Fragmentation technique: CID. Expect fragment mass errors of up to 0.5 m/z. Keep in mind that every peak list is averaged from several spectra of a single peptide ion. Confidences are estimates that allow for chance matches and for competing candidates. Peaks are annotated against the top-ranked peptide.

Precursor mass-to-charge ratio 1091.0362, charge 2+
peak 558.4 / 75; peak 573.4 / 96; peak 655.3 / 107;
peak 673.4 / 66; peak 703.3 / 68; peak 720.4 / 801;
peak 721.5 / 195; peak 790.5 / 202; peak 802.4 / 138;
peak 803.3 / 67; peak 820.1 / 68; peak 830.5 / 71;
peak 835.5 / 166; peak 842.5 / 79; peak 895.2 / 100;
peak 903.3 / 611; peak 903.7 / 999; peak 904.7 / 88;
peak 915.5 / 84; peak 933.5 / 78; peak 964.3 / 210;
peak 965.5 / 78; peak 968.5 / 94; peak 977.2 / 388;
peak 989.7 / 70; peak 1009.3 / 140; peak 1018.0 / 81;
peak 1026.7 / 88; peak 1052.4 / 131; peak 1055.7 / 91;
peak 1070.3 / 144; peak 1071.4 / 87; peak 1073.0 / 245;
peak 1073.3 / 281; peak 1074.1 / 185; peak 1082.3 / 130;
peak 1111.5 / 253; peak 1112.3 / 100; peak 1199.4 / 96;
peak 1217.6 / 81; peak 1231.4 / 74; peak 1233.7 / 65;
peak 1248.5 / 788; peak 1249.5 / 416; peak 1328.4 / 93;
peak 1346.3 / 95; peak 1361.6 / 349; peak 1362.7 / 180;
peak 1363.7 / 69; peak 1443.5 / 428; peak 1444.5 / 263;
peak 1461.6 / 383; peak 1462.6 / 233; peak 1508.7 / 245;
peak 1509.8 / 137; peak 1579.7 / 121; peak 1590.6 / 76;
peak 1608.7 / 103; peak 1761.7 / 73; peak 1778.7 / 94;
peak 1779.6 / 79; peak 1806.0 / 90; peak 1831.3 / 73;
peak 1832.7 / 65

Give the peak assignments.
{"y(6)": 573.4, "y(7) +F": 720.4, "y(8) +D": 835.5, "y(9) +E": 964.3, "y(10) +F": 1111.5, "y(11) +H": 1248.5, "y(12) +I": 1361.6, "y(13) +F": 1508.7, "y(14) +A": 1579.7, "y(14)^2+": 790.5, "y(16)^2+ +PE": 903.7, "y(17)^2+ +F": 977.2, "y(18)^2+ +V": 1026.7, "b(6)": 673.4, "b(8) +FI": 933.5, "b(10) +HF": 1217.6, "b(12) +ED": 1461.6, "b(13) +F": 1608.7, "b(15) +GL": 1778.7, "y(7)-NH3": 703.3, "y(11)-NH3": 1231.4, "b(6)-H2O": 655.3, "b(7)-H2O": 802.4, "b(8)-H2O": 915.5, "b(9)-H2O": 1052.4, "b(12)-H2O": 1443.5, "b(13)-H2O": 1590.6, "b(15)-NH3": 1761.7, "b(16)-NH3": 1832.7, "precursor-H2O^2+": 1082.3, "y(7) isotope": 721.5, "y(10) isotope": 1112.3, "y(11) isotope": 1249.5, "y(12) isotope": 1362.7, "b(12)-H2O isotope": 1444.5, "b(12) isotope": 1462.6, "y(13) isotope": 1509.8, "b(15) isotope": 1779.6}

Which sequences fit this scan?
EVFPEAFIHFEDFGLANAK
Match probability: 0.99
Alternatives: none in contention

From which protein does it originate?
NAD-dependent malic enzyme (mae2, P40375), residues 238 to 256.

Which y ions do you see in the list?
y6, y7, y8, y9, y10, y11, y12, y13, y14, y16, y17 and y18.

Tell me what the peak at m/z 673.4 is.
The ion at m/z 673.4 is b(6), corresponding to the first 6 residues (EVFPEA), charge 1+.

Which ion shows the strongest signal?
For m/z 903.7, the assignment is y(16)^2+: the last 16 residues (PEAFIHFEDFGLANAK), charge 2+.